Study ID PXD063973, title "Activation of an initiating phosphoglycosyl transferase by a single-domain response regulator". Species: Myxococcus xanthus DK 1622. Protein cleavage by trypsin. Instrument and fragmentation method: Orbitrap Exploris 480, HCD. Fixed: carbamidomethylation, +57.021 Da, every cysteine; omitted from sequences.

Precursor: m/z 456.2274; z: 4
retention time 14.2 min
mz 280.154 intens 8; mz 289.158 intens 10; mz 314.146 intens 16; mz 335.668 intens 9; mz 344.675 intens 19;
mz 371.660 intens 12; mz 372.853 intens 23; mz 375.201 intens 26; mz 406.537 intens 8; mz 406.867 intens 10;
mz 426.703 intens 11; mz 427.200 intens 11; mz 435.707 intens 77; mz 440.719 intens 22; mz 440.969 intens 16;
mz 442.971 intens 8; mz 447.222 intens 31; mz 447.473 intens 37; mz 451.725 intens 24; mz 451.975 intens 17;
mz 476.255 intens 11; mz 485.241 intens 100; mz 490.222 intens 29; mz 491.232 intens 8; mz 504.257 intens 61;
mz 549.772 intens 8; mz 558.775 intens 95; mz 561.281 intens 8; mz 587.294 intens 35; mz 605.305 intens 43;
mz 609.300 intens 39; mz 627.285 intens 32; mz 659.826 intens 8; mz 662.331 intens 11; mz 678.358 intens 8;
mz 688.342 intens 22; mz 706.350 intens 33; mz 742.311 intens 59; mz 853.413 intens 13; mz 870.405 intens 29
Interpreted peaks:
- y3 +EAR, 375.20
- y4 +D, 490.22
- y5 +H, 627.29
- y5++, 314.15
- y6 +D, 742.31
- y6++, 371.66
- y7 +K, 870.41
- y7++, 435.71
- y8++ +V, 485.24
- y9++ +F, 558.78
- y9+++, 372.85
- y10++ +T, 609.30
- y10+++, 406.54
- y11++ +T, 659.83
- b4, 504.26
- b5 +T, 605.31
- b6 +T, 706.35
- b7 +F, 853.41
- y7-H2O++, 426.70
- y9-H2O++, 549.77
- b5-H2O, 587.29
- b6-H2O, 688.34
- b6-H2O++, 344.68
- a6, 678.36
- p-H2O++++, 451.73
- p-NH3++++, 451.98
- y7-H2O++ M+1, 427.20
Proposed sequence: ARFETTFVKDHDEAR (near certain, 99%)
Modified residues: none
Theoretical neutral mass: 1820.8806 Da
Mass error: -0.0 ppm
Protein match: STAS/SEC14 domain-containing protein (MXAN_7297, Q1CW13)
Protein positions: 121-135
Organism: Myxococcus xanthus
Neutral mass: 1820.880 Da
Order not fixed by the main ion series: A1-E4, E13-R15